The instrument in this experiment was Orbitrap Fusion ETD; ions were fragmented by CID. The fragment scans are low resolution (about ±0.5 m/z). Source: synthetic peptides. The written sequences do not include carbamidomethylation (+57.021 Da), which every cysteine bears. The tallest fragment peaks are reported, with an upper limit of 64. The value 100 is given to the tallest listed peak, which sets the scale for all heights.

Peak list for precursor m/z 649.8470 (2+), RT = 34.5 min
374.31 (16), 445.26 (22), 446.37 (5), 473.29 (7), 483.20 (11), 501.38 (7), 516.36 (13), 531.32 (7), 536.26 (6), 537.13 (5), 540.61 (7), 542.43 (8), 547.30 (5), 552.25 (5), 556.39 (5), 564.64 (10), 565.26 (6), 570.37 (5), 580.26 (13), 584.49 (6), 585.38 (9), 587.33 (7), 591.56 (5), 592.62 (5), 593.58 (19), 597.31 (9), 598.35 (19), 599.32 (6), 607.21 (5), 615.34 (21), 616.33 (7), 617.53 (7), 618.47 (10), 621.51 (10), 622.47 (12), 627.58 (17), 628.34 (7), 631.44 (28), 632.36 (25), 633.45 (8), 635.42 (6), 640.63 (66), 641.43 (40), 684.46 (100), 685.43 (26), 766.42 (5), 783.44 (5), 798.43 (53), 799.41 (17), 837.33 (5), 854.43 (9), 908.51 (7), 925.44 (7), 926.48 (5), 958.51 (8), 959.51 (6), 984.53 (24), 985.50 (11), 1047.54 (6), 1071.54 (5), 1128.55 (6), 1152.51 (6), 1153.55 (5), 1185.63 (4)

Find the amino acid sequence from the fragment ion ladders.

For the precursor at m/z 649.8470 in charge state 2+, the neutral mass is 1297.679 Da.

From a start of water plus a proton (19.018), the y ions read from the C-terminal end:
y(n) 374.31: +355.29 = a gap that this step does not resolve
y(n) 445.26: +70.95 = A
y(n) 516.36: +71.10 = A
y(n) 684.46: +168.10 = a gap consistent with A + P
y(n) 798.43: +113.97 = N
y(n) 984.53: +186.10 = W
y(n) 1071.54: +87.01 = S
y(n) 1128.55: +57.01 = G
y(n) 1185.63: +57.08 = G
Subtract the last y ion from the whole peptide (MH+): 113.06 = L/I

The b-ion series, read from the N-terminus, with a start of 1.007 (one proton):
b(n) 501.38: +500.37 = a gap that this step does not resolve
b(n) 615.34: +113.96 = N
b(n) 783.44: +168.10 = a gap consistent with A + P
b(n) 854.43: +70.99 = A
b(n) 925.44: +71.01 = A
b(n) 1152.51: +227.07 = a gap consistent with A + R, or K/Q + V, or L/I + N
Delta mass, final b ion to full peptide (MH+ minus water): 128.17 = K/Q

Together the steps give LGGSWN[168.10 Da]AA[227.07 Da](K/Q), with each open stretch written as its mass. I and L are not distinguished.

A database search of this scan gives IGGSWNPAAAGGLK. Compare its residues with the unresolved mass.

The gap of 168.10 is PA, calculated 168.090.
The gap of 227.07 is GGL, calculated 227.127.
Total: 1297.678 Da calculated, 1297.679 Da from the precursor.

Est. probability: 0.99
Interpreted peaks: 374.31 y(4), 445.26 y(5), 516.36 y(6), 684.46 y(8), 798.43 y(9), 984.53 y(10), 1071.54 y(11), 536.26 y(11)²⁺, 1128.55 y(12), 1185.63 y(13), 593.58 y(13)²⁺, 501.38 b(5), 615.34 b(6), 783.44 b(8), 854.43 b(9), 925.44 b(10), 1152.51 b(13), 570.37 y(7)-NH3, 483.20 b(5)-H2O, 597.31 b(6)-H2O, 598.35 b(6)-NH3, 766.42 b(8)-NH3, 837.33 b(9)-NH3, 908.51 b(10)-NH3, 473.29 a(5), 640.63 p-H2O²⁺, 446.37 y(5) isotope, 599.32 b(6)-NH3 isotope, 616.33 b(6) isotope, 685.43 y(8) isotope, 799.41 y(9) isotope, 926.48 b(10) isotope, 985.50 y(10) isotope, 1153.55 b(13) isotope